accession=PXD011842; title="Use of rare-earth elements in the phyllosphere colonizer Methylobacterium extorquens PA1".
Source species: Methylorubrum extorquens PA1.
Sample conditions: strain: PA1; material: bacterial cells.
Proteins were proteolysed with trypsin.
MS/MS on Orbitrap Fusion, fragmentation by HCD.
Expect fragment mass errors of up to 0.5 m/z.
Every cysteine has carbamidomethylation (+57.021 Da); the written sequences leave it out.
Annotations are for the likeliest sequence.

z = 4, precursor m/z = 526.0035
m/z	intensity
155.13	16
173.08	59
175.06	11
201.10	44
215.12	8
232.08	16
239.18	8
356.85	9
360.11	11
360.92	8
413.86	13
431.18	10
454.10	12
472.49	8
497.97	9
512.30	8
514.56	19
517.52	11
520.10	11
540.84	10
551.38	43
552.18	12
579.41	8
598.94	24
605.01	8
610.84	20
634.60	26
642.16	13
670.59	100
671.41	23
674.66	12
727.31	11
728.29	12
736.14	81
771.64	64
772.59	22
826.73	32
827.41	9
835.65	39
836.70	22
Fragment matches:
ion	m/z
y1 +R	175.06
y9^2	540.84
y11^2 +SD	642.16
y12^2 +G	670.59
y13^2 +M	736.14
y14^2 +A	771.64
y15^2 +Q	835.65
y16^3 +C	610.84
y17^3 +A	634.60
b2 +AE	201.10
a2	173.08
Proposed peptides: {"AEACQAMGSDRLHGEILSR": "secure"}
Formula: C84H141N29O30S2; Monoisotopic mass: 2099.9841 Da; Mass error: +0.4 ppm; Intensity explained: 53%; Protein: Formate dehydrogenase subunit gamma (fdh2C, Q84FW3); Species: Methylorubrum extorquens; Precursor neutral mass: 2099.985 Da; Residues the ladder does not order: A1-E2, S9-D10, R11-S18